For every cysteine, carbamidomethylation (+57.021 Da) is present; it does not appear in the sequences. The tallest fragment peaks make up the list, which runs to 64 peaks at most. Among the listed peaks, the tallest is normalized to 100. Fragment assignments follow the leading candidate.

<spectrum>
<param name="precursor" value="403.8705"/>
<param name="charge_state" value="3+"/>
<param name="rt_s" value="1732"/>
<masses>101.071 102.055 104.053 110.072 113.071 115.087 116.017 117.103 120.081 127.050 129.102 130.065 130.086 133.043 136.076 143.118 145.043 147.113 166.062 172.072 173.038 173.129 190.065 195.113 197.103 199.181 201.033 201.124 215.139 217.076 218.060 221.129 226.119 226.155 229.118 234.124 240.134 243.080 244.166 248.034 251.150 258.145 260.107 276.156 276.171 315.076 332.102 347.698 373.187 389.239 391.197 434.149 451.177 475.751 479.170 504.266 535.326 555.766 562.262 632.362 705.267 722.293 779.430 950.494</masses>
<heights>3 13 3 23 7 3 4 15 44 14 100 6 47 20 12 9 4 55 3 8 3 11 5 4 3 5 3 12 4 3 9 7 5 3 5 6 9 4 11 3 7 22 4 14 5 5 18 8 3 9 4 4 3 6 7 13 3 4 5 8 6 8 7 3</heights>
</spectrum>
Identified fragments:
* 147.113 = y1 +K
* 276.156 = y2 +E
* 389.239 = y3 +I
* 504.266 = y4 +D
* 632.362 = y5 +K
* 779.430 = y6 +F
* 950.494 = y8 +GN
* 475.751 = y8++
* 555.766 = y9++ +C
* 260.107 = b2 +VC
* 129.102 = y1-H2O
* 130.086 = y1-NH3
* 258.145 = y2-H2O
* 332.102 = internal CGN
* 391.197 = internal FKD
* 479.170 = internal CGNF
* 102.055 = imm(E)
* 120.081 = imm(F)
* 133.043 = imm(C(cam))
Proposed peptide: VCGNFKDIEK
How sure: near certain, 99%
PTMs: only the fixed ones
Theoretical neutral mass: 1208.5860 Da
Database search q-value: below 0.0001
Taxon: Mus musculus
Measured neutral mass: 1208.590 Da

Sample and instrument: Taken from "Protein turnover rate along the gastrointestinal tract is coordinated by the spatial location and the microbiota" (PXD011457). The sample material stems from Mus musculus. Sample conditions: fraction: SAX fraction pH 11. Protease used: trypsin. The technique used to fragment the peptides was HCD.